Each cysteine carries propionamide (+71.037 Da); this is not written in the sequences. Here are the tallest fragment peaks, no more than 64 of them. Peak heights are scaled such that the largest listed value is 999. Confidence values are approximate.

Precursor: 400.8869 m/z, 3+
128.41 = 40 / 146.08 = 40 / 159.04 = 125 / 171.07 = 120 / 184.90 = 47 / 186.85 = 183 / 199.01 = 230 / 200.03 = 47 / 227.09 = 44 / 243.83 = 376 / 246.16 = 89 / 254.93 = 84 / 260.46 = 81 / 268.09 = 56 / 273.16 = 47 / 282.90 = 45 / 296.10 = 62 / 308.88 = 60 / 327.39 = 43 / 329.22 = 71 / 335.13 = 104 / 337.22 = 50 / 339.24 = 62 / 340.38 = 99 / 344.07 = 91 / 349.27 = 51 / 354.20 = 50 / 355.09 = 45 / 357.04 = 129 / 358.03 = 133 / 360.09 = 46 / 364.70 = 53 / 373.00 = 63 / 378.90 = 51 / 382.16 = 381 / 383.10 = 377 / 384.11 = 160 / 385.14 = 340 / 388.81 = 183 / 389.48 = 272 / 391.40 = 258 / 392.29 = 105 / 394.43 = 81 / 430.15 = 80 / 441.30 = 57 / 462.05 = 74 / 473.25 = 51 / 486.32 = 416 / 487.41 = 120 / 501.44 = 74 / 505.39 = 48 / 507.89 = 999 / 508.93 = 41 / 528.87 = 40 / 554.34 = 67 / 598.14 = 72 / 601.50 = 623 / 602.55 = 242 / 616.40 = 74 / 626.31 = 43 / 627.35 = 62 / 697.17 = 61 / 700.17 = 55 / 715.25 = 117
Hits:
- DASKVDVPELK [99%]
Modifications: none; Molecular formula: C52H89N13O19; Monoisotopic mass: 1199.6398 Da; Matched intensity: 35%; Cleavages seen: 3 of 10; Protein match: Carbon monoxide dehydrogenase (cooS, A0A4P9CC47); Precursor neutral mass: 1199.639 Da; Order not shown by the fragments: D1-A2, S3-V5, D6-V7, P8-K11
Peak annotations:
159.04,a2
186.85,b2
243.83,y4²⁺
246.16,a3
358.03,b7²⁺
385.14,b4-NH3
486.32,y4
487.41,y4+i
507.89,y9²⁺
700.17,y6
715.25,b7

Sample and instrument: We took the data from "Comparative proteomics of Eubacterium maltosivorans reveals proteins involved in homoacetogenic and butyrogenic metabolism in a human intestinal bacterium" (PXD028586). Material from Eubacterium maltosivorans was analysed. Cells harvested at late exponential phase; in-stage-tip preparation with DTT reduction, acrylamide alkylation, on-tip trypsin digestion on C18 membranes; nanoLC-MS/MS on an LTQ-Orbitrap XL. The proteins underwent trypsin digestion. Fragmented using CID. The fragment scans are low resolution (about ±0.5 m/z).